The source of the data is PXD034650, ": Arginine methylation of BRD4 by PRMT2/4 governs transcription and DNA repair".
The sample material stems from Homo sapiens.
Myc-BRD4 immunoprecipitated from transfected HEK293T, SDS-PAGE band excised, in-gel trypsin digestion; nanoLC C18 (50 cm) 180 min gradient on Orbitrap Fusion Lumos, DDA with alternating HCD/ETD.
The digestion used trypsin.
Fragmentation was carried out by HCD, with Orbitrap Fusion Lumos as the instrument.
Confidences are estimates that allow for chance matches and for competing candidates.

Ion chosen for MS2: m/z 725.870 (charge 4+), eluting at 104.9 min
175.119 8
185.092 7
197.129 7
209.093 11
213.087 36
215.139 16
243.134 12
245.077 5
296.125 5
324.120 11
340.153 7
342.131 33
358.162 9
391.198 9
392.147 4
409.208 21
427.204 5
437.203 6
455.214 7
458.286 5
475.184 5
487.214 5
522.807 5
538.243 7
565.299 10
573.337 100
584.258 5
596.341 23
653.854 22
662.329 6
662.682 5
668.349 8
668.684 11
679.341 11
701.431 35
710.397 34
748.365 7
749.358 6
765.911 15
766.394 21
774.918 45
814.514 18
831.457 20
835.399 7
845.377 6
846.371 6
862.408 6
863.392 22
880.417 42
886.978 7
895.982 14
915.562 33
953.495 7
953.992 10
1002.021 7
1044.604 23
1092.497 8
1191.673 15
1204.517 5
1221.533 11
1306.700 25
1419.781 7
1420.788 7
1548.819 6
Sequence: EPS[Formyl]LKNSNPDEIEIDFETLKPSTLR, probability 60%; [Formyl]-EPSLKNSNPDEIEIDFETLKPSTLR, probability 25%
The doubt is over which residue is modified.
Species: Homo sapiens
Annotated peaks for the leading candidate: 175.119 y1 | 185.092 int(PS) | 197.129 int(TL-18) | 209.093 b2-18 | 213.087 int(PS[Formyl]) | 215.139 int(TL) | 243.134 int(EI) | 245.077 int(DE) | 324.120 b3-18 | 340.153 int(DEI-18) | 342.131 b3 | 358.162 int(DEI) | 392.147 int(DFE) | 437.203 b4-18 | 455.214 b4 | 458.286 y8^2 | 522.807 y9^2 | 565.299 b5-18 | 573.337 y5 | 584.258 int(PDEIE) | 596.341 y10^2 | 653.854 y11^2 | 668.349 y17^3 | 668.684 y17^3 13C | 679.341 b6-18 | 701.431 y6 | 710.397 y12^2 | 765.911 y13-18^2 | 774.918 y13^2 | 814.514 y7 | 831.457 y14^2 | 880.417 b8-18 | 886.978 y15-18^2 | 895.982 y15^2 | 915.562 y8 | 953.495 y16^2 | 953.992 y16^2 13C | 1002.021 y17^2 | 1044.604 y9 | 1092.497 b10-18 | 1191.673 y10 | 1221.533 b11-18 | 1306.700 y11 | 1419.781 y12 | 1420.788 y12 13C | 1548.819 y13